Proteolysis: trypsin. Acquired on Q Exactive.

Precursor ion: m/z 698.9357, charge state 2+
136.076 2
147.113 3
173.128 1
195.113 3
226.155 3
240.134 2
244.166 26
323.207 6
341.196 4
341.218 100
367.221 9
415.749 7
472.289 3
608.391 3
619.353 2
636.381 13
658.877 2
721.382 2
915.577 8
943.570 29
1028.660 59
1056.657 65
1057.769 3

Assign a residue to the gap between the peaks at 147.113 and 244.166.
Observed difference: 97.053. Matching residue: proline (P). Residue mass: 97.053.

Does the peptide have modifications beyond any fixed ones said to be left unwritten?
None to report.

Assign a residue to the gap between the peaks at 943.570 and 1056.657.
The residue matching the gap of 113.087 is leucine or isoleucine (L/I), residue mass 113.084.

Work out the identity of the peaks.
147.113 is y1; 244.166 is y2; 341.218 is y3; 341.196 is b3; 636.381 is b6; 367.221 is b7^2+; 415.749 is b8^2+; 943.570 is b9; 472.289 is b9^2+; 1056.657 is b10; 226.155 is y2-H2O; 323.207 is y3-H2O; 619.353 is b6-NH3; 608.391 is a6; 915.577 is a9; 1028.660 is a10; 195.113 is internal-PP

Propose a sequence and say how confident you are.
{"PSRPVVPPLIPPK": "99%"}

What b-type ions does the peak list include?
b3, b6, b7, b8, b9 and b10.